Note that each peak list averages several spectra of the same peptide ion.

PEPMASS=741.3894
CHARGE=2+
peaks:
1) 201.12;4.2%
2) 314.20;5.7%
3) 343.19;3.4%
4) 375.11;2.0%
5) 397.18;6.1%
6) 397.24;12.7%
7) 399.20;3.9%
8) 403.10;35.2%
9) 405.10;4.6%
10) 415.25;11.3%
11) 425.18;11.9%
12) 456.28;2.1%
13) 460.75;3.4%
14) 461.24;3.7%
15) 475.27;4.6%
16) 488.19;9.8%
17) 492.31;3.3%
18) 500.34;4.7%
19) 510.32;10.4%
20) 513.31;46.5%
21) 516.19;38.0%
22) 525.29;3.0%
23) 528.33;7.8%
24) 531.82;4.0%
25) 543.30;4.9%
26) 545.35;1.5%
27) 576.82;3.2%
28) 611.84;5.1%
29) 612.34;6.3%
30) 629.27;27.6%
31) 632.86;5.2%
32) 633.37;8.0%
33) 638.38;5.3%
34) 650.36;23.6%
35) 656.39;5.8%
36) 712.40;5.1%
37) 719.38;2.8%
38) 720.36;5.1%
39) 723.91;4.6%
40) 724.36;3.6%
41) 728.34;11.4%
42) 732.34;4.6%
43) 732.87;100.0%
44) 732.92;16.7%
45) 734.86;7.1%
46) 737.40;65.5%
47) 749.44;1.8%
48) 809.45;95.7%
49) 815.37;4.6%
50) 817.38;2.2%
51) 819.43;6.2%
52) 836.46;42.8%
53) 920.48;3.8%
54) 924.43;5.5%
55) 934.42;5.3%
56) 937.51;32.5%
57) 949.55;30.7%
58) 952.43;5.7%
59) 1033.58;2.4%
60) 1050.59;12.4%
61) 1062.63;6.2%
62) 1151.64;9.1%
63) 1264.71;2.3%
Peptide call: QMC[+57.0215]ILVSHPLQR
Estimated probability: 0.99
Other contenders: none found
Modified residues: carbamidomethylation on C3 | Calculated mass: 1480.7643 Da | Order taken from the database: Q1-M2, P9-R12
Fragment matches: 513.31 (y4+); 650.36 (y5+); 737.40 (y6+); 836.46 (y7+); 949.55 (y8+); 475.27 (y8++); 1062.63 (y9+); 531.82 (y9++); 611.84 (y10++); 719.38 (y6-H2O+); 720.36 (y6-NH3+); 819.43 (y7-NH3+); 403.10 (b3-NH3+); 516.19 (b4-NH3+); 629.27 (b5-NH3+); 728.34 (b6-NH3+); 815.37 (b7-NH3+); 952.43 (b8-NH3+); 732.87 (p-NH3++); 612.34 (y10++ 13C)

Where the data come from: The sample derives from Zea mays. Fragmentation type: CID.